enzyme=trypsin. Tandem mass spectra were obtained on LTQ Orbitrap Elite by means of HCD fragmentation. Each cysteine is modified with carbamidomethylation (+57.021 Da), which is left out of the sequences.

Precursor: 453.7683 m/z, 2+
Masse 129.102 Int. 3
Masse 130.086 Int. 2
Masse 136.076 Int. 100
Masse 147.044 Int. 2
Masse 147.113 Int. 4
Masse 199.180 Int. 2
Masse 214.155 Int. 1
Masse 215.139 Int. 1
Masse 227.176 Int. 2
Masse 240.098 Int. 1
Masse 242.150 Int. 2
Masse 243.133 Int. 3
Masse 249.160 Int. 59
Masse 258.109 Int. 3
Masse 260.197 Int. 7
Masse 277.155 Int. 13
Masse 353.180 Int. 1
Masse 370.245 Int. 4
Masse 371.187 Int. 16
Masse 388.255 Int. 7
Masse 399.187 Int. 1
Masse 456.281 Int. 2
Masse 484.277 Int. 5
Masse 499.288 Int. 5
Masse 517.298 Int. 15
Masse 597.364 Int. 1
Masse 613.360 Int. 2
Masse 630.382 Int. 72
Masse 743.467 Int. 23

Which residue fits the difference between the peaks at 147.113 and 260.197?
The spacing of 113.084 matches leucine or isoleucine (L/I), whose residue mass is 113.084.

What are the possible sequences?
{"YLLEQLK": 0.90, "YIIEQIK": 0.10}

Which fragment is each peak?
y1 +K 147.113, y2 +L 260.197, y3 +Q 388.255, y4 +E 517.298, y5 +L 630.382, y6 +L 743.467, b2 +YL 277.155, y1-18 129.102, y1-17 130.086, y3-18 370.245, y4-18 499.288, y5-17 613.360, a2 249.160, internal LL-28 199.180, internal QL-28 214.155, internal LE-28 215.139, internal LL 227.176, internal EQ-18 240.098, internal QL 242.150, internal LE 243.133, internal EQ 258.109, internal LLEQ 484.277, Y immonium 136.076

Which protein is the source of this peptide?
Dynein axonemal heavy chain 5 (DNAH5, Q8TE73), residues 299 to 305; it is shared, with other genes numbering 3.

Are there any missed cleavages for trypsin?
There are none.

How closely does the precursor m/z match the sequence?
Calculation gives m/z 453.7684, hence an error of -0.2 ppm.

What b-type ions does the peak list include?
b2.